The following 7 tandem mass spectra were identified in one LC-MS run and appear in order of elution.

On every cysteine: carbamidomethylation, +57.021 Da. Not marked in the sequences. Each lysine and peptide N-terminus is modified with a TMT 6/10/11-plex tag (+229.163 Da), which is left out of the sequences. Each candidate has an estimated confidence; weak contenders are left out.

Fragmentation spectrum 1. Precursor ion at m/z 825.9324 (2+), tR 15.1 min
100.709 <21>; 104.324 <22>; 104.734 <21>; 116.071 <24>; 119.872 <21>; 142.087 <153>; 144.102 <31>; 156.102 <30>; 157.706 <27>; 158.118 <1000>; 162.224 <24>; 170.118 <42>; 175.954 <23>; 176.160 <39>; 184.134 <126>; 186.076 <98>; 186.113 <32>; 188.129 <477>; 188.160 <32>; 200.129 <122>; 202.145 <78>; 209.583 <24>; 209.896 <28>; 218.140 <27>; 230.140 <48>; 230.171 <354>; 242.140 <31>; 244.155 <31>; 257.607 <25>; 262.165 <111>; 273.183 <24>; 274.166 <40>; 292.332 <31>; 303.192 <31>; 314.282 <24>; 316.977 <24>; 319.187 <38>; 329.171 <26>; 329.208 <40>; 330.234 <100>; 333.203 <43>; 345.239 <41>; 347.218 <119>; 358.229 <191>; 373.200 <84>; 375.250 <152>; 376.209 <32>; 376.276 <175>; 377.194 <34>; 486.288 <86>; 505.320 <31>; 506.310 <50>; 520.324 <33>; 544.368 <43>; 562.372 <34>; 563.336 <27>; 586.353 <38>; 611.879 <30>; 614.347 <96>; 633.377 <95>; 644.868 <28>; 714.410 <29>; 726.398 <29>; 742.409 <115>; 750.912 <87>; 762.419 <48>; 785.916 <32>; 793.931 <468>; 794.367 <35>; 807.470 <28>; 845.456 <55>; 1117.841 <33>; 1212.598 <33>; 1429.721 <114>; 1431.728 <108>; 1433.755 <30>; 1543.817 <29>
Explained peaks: 376.276: y1+; 505.320: y2+; 633.377: y3+; 762.419: y4+; 358.229: b1+; 486.288: b2+; 614.347: b3+; 742.409: b4+; 373.200: y4-NH3++; 845.456: y5-CH4SO+; 330.234: a1+; 586.353: a3+; 714.410: a4+; 793.931: parent-CH4SO++; 230.171: whole tag
Ranking:
1) QQQQM(ox)EQEK	0.99
Mods: oxidation on M5
Mass error: +3.3 ppm
Residues whose order the peaks leave open: none

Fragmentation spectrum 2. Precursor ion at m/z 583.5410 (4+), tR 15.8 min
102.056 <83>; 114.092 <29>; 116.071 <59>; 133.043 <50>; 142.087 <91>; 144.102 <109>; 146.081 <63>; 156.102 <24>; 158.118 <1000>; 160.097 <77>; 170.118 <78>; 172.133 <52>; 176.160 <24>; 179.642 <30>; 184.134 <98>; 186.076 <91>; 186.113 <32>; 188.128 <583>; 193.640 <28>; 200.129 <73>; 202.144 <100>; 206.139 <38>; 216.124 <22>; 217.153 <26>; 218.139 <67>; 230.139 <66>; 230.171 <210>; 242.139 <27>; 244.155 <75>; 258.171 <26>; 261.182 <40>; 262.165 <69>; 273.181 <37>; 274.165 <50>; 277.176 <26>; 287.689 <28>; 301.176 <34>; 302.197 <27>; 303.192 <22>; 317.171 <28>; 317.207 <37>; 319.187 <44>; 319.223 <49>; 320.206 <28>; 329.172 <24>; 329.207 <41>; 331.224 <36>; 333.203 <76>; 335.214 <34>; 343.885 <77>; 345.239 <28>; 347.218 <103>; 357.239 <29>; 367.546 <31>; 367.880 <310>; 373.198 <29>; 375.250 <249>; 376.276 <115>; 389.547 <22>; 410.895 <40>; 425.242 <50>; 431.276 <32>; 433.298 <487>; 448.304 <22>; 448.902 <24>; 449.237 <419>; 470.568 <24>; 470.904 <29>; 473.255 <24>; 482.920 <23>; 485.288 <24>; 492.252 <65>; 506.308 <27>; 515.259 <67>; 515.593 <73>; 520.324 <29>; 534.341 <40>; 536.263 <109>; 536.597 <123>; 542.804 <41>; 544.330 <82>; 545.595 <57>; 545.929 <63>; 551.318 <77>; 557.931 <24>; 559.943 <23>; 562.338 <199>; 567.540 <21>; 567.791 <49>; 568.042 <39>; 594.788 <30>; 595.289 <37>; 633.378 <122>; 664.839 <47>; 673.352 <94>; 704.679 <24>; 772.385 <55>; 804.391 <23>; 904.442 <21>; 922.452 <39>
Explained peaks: 376.276: y1+; 433.298: y2+; 217.153: y2++; 562.338: y3+; 633.378: y4+; 922.452: y6+; 193.640: b1++; 470.568: b7+++; 544.330: y3-H2O+; 904.442: y6-H2O+; 567.540: parent-CH4SO++++; 102.056: immonium E; 133.043: immonium C(cam); 230.171: whole tag; 470.904: b7+++ isotope; 567.791: parent-CH4SO++++ isotope; 568.042: parent-CH4SO++++ 2nd isotope
Ranking:
1) RM(ox)CKDEDECAEGK	0.90
Mods: oxidation on M2
Mass error: +3.2 ppm
Residues whose order the peaks leave open: M2-D7, E8-C9

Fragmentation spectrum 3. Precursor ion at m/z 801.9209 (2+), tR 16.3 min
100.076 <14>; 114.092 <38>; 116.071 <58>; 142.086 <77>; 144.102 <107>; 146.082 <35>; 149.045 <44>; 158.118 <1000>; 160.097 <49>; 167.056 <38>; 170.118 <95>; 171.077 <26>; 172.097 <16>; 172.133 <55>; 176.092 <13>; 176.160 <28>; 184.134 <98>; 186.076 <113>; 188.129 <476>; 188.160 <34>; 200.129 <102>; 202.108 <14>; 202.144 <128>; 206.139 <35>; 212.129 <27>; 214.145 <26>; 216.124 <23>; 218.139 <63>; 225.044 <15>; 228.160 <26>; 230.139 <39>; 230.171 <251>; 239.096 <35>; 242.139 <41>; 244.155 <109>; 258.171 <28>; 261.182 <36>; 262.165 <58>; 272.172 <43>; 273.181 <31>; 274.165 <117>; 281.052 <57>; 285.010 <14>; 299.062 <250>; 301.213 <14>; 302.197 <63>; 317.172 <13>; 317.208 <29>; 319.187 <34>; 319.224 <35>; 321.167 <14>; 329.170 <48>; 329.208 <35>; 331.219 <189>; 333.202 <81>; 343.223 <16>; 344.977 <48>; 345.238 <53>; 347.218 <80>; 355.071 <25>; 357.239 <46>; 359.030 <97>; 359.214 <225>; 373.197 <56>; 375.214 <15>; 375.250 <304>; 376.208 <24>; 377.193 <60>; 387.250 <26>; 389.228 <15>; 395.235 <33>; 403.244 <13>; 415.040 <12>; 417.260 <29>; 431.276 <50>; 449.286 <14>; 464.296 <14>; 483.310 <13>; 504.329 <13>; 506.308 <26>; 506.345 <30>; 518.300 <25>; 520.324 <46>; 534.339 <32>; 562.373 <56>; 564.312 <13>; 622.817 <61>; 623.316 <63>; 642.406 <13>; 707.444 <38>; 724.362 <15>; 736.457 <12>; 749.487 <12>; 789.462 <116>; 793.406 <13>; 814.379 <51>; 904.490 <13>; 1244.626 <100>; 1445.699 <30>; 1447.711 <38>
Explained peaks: 272.172: y2+; 789.462: y4+; 395.235: y4++; 904.490: y5+; 1244.626: y8+; 622.817: y8++; 359.214: b1+; 814.379: b5+; 331.219: a1+; 793.406: parent-NH3++; 230.171: whole tag; 623.316: y8++ isotope
Ranking:
1) EPNEDCKPR	0.85
Mods: only the fixed ones
Mass error: +2.2 ppm
Residues whose order the peaks leave open: P2-E4, C6-K7, P8-R9

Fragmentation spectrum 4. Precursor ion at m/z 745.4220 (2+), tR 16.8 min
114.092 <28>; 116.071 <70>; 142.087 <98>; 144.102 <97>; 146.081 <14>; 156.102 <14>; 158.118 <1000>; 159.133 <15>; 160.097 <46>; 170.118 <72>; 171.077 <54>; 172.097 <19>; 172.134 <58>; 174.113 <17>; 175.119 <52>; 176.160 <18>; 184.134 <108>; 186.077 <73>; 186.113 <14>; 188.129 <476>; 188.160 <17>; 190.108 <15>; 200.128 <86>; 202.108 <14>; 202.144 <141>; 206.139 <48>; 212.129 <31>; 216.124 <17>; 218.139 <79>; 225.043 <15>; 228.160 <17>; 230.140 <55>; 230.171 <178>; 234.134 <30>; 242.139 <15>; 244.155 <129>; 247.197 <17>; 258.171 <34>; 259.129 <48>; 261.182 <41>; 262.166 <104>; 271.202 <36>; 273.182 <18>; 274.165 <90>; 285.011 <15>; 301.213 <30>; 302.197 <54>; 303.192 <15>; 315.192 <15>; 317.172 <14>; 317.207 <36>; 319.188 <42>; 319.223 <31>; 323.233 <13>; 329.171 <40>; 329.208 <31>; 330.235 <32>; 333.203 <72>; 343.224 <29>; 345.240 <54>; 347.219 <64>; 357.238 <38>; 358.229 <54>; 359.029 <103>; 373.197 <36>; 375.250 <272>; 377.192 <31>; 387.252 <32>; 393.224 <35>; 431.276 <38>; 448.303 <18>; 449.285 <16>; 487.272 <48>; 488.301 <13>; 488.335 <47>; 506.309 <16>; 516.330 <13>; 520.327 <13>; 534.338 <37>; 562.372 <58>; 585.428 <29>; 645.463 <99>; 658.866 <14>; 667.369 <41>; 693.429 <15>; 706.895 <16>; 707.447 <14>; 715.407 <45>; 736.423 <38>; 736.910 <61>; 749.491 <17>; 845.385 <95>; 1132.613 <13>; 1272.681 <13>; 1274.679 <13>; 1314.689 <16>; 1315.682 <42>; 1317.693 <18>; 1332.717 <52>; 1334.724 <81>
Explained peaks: 175.119: y1+; 645.463: y3+; 1132.613: y7+; 358.229: b1+; 487.272: b2+; 845.385: b5+; 330.235: a1+; 736.423: parent-H2O++; 736.910: parent-NH3++; 230.171: whole tag
Ranking:
1) QEENDKLR	0.90
Mods: only the fixed ones
Mass error: -0.5 ppm
Residues whose order the peaks leave open: E3-D5, K6-L7

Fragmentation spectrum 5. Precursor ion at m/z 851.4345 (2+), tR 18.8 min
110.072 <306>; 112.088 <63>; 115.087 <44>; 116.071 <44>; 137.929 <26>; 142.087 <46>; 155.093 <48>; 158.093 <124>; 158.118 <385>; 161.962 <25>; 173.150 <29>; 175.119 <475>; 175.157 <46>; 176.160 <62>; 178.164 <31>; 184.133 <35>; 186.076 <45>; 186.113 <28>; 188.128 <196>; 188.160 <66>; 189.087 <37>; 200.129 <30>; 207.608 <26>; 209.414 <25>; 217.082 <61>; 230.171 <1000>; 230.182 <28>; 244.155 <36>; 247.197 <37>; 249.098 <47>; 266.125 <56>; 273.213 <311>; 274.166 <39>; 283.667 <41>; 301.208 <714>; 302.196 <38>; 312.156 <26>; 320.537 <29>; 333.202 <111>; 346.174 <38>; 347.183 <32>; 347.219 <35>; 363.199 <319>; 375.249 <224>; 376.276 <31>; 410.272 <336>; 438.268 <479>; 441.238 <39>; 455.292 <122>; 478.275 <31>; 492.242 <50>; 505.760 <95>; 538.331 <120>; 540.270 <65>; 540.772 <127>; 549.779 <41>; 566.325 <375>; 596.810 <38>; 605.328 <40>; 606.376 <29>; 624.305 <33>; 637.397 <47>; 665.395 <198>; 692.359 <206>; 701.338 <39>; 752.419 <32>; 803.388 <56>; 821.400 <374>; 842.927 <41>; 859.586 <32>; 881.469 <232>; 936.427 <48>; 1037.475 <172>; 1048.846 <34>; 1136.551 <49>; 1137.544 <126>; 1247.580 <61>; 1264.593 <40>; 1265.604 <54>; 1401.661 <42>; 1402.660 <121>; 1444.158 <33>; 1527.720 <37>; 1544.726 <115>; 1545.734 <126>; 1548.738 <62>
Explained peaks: 175.119: y1+; 363.199: y3+; 492.242: y4+; 605.328: y5+; 692.359: y6+; 821.400: y7+; 936.427: y8+; 1037.475: y9+; 1136.551: y10+; 1264.593: y11+; 1401.661: y12+; 701.338: y12++; 301.208: b1+; 438.268: b2+; 566.325: b3+; 665.395: b4+; 881.469: b6+; 441.238: b6++; 505.760: b7++; 158.093: y1-NH3+; 346.174: y3-NH3+; 803.388: y7-H2O+; 1247.580: y11-NH3+; 540.270: b8-H2O++; 596.810: b9-H2O++; 273.213: a1+; 410.272: a2+; 538.331: a3+; 637.397: a4+; 842.927: parent-NH3++; 189.087: internal-ST; 217.082: internal-TD; 266.125: internal-HQ; 110.072: immonium H; 112.088: immonium R-NH3; 230.171: whole tag; 1265.604: y11+ isotope
Ranking:
1) AHQVTDESLESTR	0.99
Mods: only the fixed ones
Mass error: +0.7 ppm
Residues whose order the peaks leave open: S11-T12

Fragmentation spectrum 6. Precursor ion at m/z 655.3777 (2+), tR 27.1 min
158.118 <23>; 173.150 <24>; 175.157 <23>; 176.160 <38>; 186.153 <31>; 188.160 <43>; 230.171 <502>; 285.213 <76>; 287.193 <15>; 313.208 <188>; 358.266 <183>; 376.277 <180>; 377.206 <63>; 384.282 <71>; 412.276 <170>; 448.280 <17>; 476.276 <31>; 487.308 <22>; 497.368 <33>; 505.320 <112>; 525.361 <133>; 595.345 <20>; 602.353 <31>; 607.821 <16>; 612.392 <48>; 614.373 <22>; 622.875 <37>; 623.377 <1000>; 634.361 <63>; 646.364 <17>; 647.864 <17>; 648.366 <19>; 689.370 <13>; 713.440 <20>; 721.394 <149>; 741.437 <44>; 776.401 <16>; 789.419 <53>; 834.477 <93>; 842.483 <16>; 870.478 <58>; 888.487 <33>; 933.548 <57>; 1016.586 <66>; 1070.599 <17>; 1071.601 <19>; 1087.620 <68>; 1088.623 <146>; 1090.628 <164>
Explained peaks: 376.277: y1+; 505.320: y2+; 634.361: y3+; 721.394: y4+; 834.477: y5+; 933.548: y6+; 377.206: b1+; 476.276: b2+; 358.266: y1-H2O+; 487.308: y2-H2O+; 412.276: b2-CH4SO+; 525.361: b3-CH4SO+; 612.392: b4-CH4SO+; 741.437: b5-CH4SO+; 870.478: b6-CH4SO+; 448.280: a2+; 623.377: parent-CH4SO++; 230.171: whole tag
Ranking:
1) M(ox)VISEEK	0.99
Mods: oxidation on M1
Mass error: +3.3 ppm
Residues whose order the peaks leave open: none

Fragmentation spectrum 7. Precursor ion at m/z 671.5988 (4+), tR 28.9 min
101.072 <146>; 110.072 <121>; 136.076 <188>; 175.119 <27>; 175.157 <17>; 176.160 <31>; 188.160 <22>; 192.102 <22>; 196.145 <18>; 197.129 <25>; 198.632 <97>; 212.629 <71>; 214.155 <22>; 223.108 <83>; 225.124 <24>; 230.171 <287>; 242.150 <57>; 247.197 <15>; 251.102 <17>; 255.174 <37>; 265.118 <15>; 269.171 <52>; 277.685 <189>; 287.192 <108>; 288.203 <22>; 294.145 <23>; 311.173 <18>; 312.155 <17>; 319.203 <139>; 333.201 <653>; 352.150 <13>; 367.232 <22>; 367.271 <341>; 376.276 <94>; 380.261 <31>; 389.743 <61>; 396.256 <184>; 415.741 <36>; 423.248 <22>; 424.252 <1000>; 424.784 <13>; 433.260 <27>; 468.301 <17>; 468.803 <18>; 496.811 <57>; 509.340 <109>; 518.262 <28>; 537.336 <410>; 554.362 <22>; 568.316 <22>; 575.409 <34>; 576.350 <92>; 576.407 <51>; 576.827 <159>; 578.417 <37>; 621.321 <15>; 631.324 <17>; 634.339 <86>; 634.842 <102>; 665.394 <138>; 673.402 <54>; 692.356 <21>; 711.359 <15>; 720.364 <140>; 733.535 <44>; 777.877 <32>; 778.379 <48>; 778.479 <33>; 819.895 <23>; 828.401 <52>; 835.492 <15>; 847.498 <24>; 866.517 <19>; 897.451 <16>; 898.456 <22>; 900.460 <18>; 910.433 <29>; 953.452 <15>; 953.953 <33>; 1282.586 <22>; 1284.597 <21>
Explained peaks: 376.276: y1+; 733.535: y2+; 367.271: y2++; 424.784: y3++; 468.301: y4++; 496.811: y5++; 576.827: y6++; 634.339: y7++; 720.364: y9++; 777.877: y10++; 828.401: y11++; 953.452: y13++; 287.192: b1+; 424.252: b2+; 212.629: b2++; 537.336: b3+; 269.171: b3++; 665.394: b4+; 333.201: b4++; 778.479: b5+; 389.743: b5++; 433.260: b6++; 568.316: y6-NH3++; 711.359: y9-H2O++; 819.895: y11-NH3++; 847.498: b6-H2O+; 396.256: a2+; 509.340: a3+; 214.155: internal-IQ-CO; 223.108: internal-SY-CO; 242.150: internal-IQ; 251.102: internal-SY; 265.118: internal-YT; 352.150: internal-SYT; 101.072: immonium Q; 110.072: immonium H; 136.076: immonium Y; 230.171: whole tag; 468.803: y4++ isotope; 634.842: y7++ isotope; 778.379: y10++ isotope; 953.953: y13++ isotope
Ranking:
1) GHIQLSYTDGDDCGSDKK	0.99
Mods: only the fixed ones
Mass error: +5.0 ppm
Residues whose order the peaks leave open: G10-D11

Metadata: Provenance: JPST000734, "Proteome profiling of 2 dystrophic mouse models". The sample comes from Mus musculus. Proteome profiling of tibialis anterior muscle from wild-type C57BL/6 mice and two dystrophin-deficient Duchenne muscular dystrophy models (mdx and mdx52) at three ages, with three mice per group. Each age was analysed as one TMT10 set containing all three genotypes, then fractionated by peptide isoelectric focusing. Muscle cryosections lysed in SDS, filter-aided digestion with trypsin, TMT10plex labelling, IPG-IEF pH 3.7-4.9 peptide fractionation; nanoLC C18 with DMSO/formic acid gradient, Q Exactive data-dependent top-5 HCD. Experimental condition: strain: C57BL/6 background; material: tibialis anterior muscle; health: mixed: healthy and Duchenne muscular dystrophy models; time: 80 weeks of age; multiplexed genotypes: wild type, mdx, mdx52 (3 mice each); fraction: IEF fraction 61. Digestion: trypsin. Instrument and fragmentation method: Q Exactive, HCD.